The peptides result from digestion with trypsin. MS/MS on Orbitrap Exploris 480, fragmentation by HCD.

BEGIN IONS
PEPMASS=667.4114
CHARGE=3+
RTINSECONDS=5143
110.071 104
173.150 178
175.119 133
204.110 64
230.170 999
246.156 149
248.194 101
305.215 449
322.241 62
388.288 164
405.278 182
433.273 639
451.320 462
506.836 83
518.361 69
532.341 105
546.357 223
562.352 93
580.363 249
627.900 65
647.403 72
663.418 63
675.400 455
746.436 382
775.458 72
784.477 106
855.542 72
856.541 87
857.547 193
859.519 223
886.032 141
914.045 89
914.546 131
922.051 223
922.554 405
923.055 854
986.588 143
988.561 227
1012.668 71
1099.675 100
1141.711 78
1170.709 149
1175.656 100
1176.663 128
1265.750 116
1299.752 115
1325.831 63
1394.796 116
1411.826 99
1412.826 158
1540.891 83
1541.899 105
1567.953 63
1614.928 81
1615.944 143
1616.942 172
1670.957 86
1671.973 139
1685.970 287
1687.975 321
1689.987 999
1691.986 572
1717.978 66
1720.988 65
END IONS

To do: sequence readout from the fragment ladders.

The precursor m/z of 667.4114 at charge 3+ translates to a neutral mass of 1999.212 Da.

y series | from C-terminus | start H2O + H+ (19.018):
y1 451.320: +432.302 = K(+304.21)
y2 580.363: +129.043 = E
y3 1012.668: +432.305 = K(+304.21)
y4 1141.711: +129.043 = E
y6 1325.831: +184.120 = a gap, perhaps A + L/I
y8 1567.953: +242.122 = a gap, perhaps E + L/I
Remaining mass between the last y ion and MH+: 432.27 = Q with the terminal +304.21

b ladder (N-terminus first), start = proton (1.007):
b1 433.273: +432.266 = Q with the terminal +304.21
b2 546.357: +113.084 = L/I
b3 675.400: +129.043 = E
b4 746.436: +71.036 = A
b5 859.519: +113.083 = L/I
b6 988.561: +129.042 = E
Last b ion to MH+ minus water: 993.65 = an unresolved gap

The matching sequence is (tmtpro)-QLEALEK(tmtpro)EK(tmtpro), which has a calculated mass of 1999.214 Da. The ladders do not distinguish L from I.

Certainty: firm, 99%
Explained peaks:
451.320: y1
580.363: y2
1012.668: y3
506.836: y3++
1141.711: y4
627.900: y5++
1325.831: y6
663.418: y6++
1567.953: y8
784.477: y8++
433.273: b1
546.357: b2
675.400: b3
746.436: b4
859.519: b5
988.561: b6
775.458: b8++
562.352: y2-H2O
405.278: a1
518.361: a2
647.403: a3
305.215: tag ion